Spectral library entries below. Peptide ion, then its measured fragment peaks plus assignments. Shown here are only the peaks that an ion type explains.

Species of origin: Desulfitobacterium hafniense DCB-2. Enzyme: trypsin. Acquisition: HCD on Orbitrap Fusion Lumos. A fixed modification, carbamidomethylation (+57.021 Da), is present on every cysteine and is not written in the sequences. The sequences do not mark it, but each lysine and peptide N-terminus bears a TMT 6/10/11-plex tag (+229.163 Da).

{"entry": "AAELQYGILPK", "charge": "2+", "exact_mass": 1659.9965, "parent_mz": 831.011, "masses": [101.0715,136.0763,201.0878,230.1713,242.1509,273.2137,292.1309,301.2089,334.1779,344.2516,349.1529,353.1838,371.1939,372.2467,376.2783,462.2375,473.2948,473.3316,501.2901,568.4064,586.3795,586.4164,614.3746,699.4993,714.4388,742.4336,756.5222,822.0071,877.5023,905.4977,919.5862,944.5060,945.4958,962.5188,1030.6133,1047.6106,1057.5947,1058.5864,1075.6035,1188.6886], "heights": [3,5,3,76,5,16,2,25,3,8,4,2,2,18,22,4,15,100,65,2,9,22,34,3,12,50,11,1,9,21,8,2,2,61,3,15,2,2,34,9], "ion": ["imm Q","imm Y","int AE","tag ion","int LQ","a1","int QY","b1","int YGI","a2","int QYG","int ELQ-H2O","int ELQ","b2","y1","int LQYG","a3","y2","b3","y3-H2O","a4","y3","b4","y4","a5","b5","y5","prec-H2O²⁺","a6","b6","y6","b7-H2O","b7-NH3","b7","y7-NH3","a8","b8-H2O","b8-NH3","b8","b9"]}
Confidence: secure

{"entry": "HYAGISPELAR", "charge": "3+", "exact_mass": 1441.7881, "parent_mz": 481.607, "masses": [110.0721,136.0767,143.1190,157.0984,157.1347,158.0936,171.1141,173.1298,175.1203,184.1197,185.0935,185.1299,199.1093,201.1249,207.1145,215.1407,227.1044,229.1314,230.1720,235.1096,240.1362,243.1359,246.1581,258.1470,265.6522,284.1683,292.1317,293.1737,296.1266,301.1712,314.1373,329.1835,329.6822,336.6902,339.2373,340.1896,342.2165,359.2432,367.2326,411.2273,420.7359,427.2225,429.7412,470.2761,471.2603,488.2869,502.3023,530.2973,567.3298,568.3139,573.3400,585.3403,601.3351,630.3615,654.3625,655.3477,658.3569,672.3731,743.4467,771.4420,785.4578,824.4693,840.4635,842.4798,858.4748,913.5175], "heights": [3,56,9,6,1,5,1,1,24,4,5,2,10,3,2,2,18,7,23,1,1,2,7,4,16,1,1,21,3,12,10,1,20,1,15,9,6,28,100,3,2,3,1,5,1,31,8,33,1,6,4,63,29,4,2,3,77,42,7,5,3,1,2,15,1,3], "ion": ["imm H","imm Y","int GI-CO","int SP-CO","int LA-CO","y1-NH3","int GI","int IS-CO","y1","b1²⁺","int SP","int LA","int PE-CO","int IS","int YA-CO","int EL-CO","int PE","y2-NH3","tag ion","int YA","int GIS-H2O","int EL","y2","int GIS","b2²⁺","y5-H2O²⁺","int YAG","y5²⁺","int SPE-H2O","b3²⁺","int SPE","int AGIS","b4²⁺","y6²⁺","a1","int PEL","y3-NH3","y3","b1","int PELA","b6-H2O²⁺","int ISPE","b6²⁺","y4-H2O","y4-NH3","y4","a2","b2","y5-H2O","y5-NH3","a3","y5","b3","a4","y6-H2O","y6-NH3","b4","y6","a5","b5","y7","y8-H2O","b6-H2O","y8","b6","y9"]}
Confidence: secure

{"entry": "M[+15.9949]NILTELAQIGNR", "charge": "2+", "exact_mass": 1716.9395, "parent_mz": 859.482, "masses": [101.0714,112.0875,158.0929,175.1198,230.1713,272.1369,329.1586,346.1849,427.2524,442.2456,459.2708,491.2518,540.3371,576.3395,653.4218,658.3666,754.4706,771.4509,827.4819,883.5126,900.4940,947.5077,996.5972,1001.5414,1060.5988,1067.6345,1114.6243,1195.6962,1227.7091,1324.7220,1341.7535], "heights": [2,3,2,11,38,4,4,6,14,4,5,4,9,3,13,4,7,13,100,23,10,4,14,19,2,15,22,6,11,3,19], "ion": ["imm Q","imm R-NH3","y1-NH3","y1","tag ion","y2-NH3","y3-NH3","y3","b2-CH4SO","y4-NH3","y4","b2","b3-CH4SO","a3","b4-CH4SO","y6","b5-CH4SO","y7","prec-CH4SO²⁺","b6-CH4SO","y8","b6","b7-CH4SO","y9","b7","b8-CH4SO","y10","b9-CH4SO","y11","y12-NH3","y12"]}
Confidence: secure